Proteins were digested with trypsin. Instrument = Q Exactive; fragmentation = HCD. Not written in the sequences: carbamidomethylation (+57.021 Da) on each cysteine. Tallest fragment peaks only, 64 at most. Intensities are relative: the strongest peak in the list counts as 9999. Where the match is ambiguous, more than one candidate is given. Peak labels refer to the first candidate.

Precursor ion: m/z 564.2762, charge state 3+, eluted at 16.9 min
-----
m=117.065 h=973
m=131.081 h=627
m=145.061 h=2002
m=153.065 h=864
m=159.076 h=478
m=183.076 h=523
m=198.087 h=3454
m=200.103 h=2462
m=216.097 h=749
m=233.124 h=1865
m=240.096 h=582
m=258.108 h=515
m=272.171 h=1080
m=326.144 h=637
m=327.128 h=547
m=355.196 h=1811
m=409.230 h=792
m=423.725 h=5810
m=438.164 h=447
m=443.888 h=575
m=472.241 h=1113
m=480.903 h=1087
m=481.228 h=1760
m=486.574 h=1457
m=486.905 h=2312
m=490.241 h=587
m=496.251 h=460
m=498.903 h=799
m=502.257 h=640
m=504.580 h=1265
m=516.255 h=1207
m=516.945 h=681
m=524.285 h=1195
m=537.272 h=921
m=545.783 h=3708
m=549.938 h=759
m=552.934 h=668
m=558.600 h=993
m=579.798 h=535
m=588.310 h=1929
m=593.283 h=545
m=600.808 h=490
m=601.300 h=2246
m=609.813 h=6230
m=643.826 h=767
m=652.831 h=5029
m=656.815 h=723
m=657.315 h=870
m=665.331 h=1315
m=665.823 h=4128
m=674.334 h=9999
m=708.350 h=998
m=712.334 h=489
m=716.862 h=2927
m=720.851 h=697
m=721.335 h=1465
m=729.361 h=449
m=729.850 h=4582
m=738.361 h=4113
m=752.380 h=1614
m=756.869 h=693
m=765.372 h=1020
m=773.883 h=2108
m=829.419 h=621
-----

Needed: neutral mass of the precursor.
Neutral mass = 3 × (m/z − 1.00728) = 1689.807 Da.

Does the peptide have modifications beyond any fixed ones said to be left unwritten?
Yes, it bears citrullination on R8.

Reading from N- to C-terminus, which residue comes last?
The residue is arginine (R).

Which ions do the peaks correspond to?
117.07 [a2], 131.08 [int(SA-CO)], 145.06 [b2], 159.08 [int(SA)], 198.09 [b3-H2O], 200.10 [int(AQ)], 216.10 [b3], 240.10 [int(QE-H2O)], 258.11 [int(QE)], 272.17 [y2], 326.14 [b4-H2O], 327.13 [b4-NH3], 355.20 [y6 2+], 409.23 [y3], 423.73 [y7 2+], 516.26 [y13 3+], 537.27 [y9-NH3 2+], 545.78 [y9 2+], 558.60 [precursor-NH3 3+], 600.81 [y10-H2O 2+], 601.30 [y10-NH3 2+], 609.81 [y10 2+], 665.33 [y11-H2O 2+], 665.82 [y11-NH3 2+], 674.33 [y11 2+], 729.36 [y12-H2O 2+], 729.85 [y12-NH3 2+], 738.36 [y12 2+], 765.37 [y13-NH3 2+], 773.88 [y13 2+], 829.42 [y7-NH3]

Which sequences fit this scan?
#1 GSAQEQSR(+0.98)HGSRHPR: 90%